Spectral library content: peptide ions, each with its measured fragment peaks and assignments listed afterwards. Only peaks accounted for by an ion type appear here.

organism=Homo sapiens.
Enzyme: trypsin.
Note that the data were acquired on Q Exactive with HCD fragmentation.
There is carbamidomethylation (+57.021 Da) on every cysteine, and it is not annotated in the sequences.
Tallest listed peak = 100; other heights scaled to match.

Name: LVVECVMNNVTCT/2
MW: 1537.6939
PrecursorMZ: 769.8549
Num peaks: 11
133.04 71 imm. C(cam)
185.16 68 a2
213.16 91 b2
262.08 100 y2-H2O
280.10 86 y2
312.23 19 b3
381.14 24 y3
601.30 19 b5
700.37 19 b6
945.45 13 b8
1042.47 16 b9-NH3
Confidence in the match: 99%

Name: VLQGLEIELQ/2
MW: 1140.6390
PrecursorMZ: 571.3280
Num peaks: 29
84.04 26 imm. E-H2O
86.10 100 imm. L/I
101.07 13 imm. Q
102.05 16 imm. E
129.07 4 y1-H2O
130.05 49 y1-NH3
143.12 10 internal GL-CO
147.08 92 y1
171.11 14 internal GL
185.16 15 a2
186.09 4 internal QG
213.16 9 b2
242.15 7 y2-H2O
243.13 23 y2-NH3
260.16 24 y2
282.15 5 internal GLE-H2O
299.17 8 internal LQG
300.15 10 internal GLE
341.22 5 b3
356.22 3 internal LEI
371.19 3 y3-H2O
398.24 6 b4
413.24 4 internal GLEI
428.21 4 internal QGLE
483.33 3 a5
511.32 4 b5
623.34 3 b6-NH3
640.36 7 b6
882.48 3 b8
Confidence in the match: 99%

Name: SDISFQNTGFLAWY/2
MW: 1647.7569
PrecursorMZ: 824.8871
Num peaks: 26
120.08 13 imm. F
136.07 12 imm. Y
159.09 100 imm. W
182.08 5 y1
203.06 6 b2
298.14 3 b3-H2O
316.15 7 b3
318.18 5 internal GFL
345.15 3 internal SFQ-H2O
363.16 4 internal SFQ
368.16 15 y2
385.17 7 b4-H2O
403.18 6 b4
420.19 3 internal NTGF
532.23 5 b5-H2O
660.30 2 b6-H2O
678.30 3 b6
792.35 2 b7
893.40 2 b8
932.42 3 b9-H2O
933.39 3 b9-NH3
950.43 4 b9
1079.47 4 b10-H2O
1080.47 6 b10-NH3
1097.49 4 b10
1193.55 2 b11-NH3
Confidence in the match: 99%

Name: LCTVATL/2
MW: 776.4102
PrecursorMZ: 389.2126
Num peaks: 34
72.08 13 imm. V
74.06 36 imm. T
86.10 100 imm. L/I
132.10 50 y1
133.04 6 imm. C(cam)
143.12 10 internal VA-CO
145.10 2 internal AT-CO
155.08 2 internal AT-H2O
171.11 3 internal VA
173.09 5 internal AT
173.13 5 internal TV-CO
183.11 3 internal TV-H2O
201.12 6 internal TV
215.14 7 y2-H2O
233.15 14 y2
234.09 2 internal CT-CO
244.07 7 internal CT-H2O
246.13 3 a2
254.15 3 internal TVA-H2O
262.08 6 internal CT
272.16 5 internal TVA
274.12 12 b2
286.18 10 y3-H2O
343.14 8 internal CTV-H2O
357.16 11 b3-H2O
361.15 6 internal CTV
375.17 8 b3
385.24 3 y4-H2O
432.19 5 internal CTVA
456.23 7 b4-H2O
474.24 3 b4
486.29 2 y5-H2O
527.27 2 b5-H2O
646.32 2 b6
Confidence in the match: 95%